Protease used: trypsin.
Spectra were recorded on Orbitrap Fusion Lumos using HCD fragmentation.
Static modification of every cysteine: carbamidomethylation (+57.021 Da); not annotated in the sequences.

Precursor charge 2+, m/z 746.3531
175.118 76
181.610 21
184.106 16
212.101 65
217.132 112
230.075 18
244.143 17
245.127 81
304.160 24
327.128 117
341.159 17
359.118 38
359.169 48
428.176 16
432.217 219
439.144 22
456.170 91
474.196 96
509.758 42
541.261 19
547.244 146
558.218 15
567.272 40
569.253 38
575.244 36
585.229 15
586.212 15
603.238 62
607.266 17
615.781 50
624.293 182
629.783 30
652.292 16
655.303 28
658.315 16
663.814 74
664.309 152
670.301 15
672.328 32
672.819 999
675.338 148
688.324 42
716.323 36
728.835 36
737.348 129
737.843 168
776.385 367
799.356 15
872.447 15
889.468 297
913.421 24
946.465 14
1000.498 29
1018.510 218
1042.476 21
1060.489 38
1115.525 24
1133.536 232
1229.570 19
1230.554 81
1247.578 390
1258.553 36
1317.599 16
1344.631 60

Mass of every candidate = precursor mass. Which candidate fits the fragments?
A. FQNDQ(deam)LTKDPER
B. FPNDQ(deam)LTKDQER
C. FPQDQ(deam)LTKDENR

The answer is FPNDQ(deam)LTKDQER, option B. Matching b and y ions: 5 for A, 22 for B and 7 for C.

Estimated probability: 0.99
Annotation: y1 = 175.12; internal PN-CO = 184.11; internal PN = 212.10; a2 = 217.13; internal ND = 230.08; b2 = 245.13; y2 = 304.16; internal PND = 327.13; b3-H2O = 341.16; internal NDQ(deam) = 359.12; b3 = 359.17; y3 = 432.22; internal PNDQ(deam) = 456.17; b4 = 474.20; y8++ = 509.76; y4 = 547.24; y9++ = 567.27; internal PNDQ(deam)L = 569.25; a5 = 575.24; b5-H2O = 585.23; b5-NH3 = 586.21; b5 = 603.24; y10-NH3++ = 615.78; y10++ = 624.29; y5-NH3 = 658.32; y11-H2O++ = 663.81; y11-NH3++ = 664.31; internal PNDQ(deam)LT = 670.30; y11++ = 672.82; y5 = 675.34; a6 = 688.32; b6 = 716.32; precursor-H2O++ = 737.35; precursor-NH3++ = 737.84; y6 = 776.39; b7-H2O = 799.36; y7-NH3 = 872.45; y7 = 889.47; y8-H2O = 1000.50; y8 = 1018.51; b9-H2O = 1042.48; b9 = 1060.49; y9-H2O = 1115.53; y9 = 1133.54; y10-H2O = 1229.57; y10-NH3 = 1230.55; y10 = 1247.58; b11 = 1317.60; y11 = 1344.63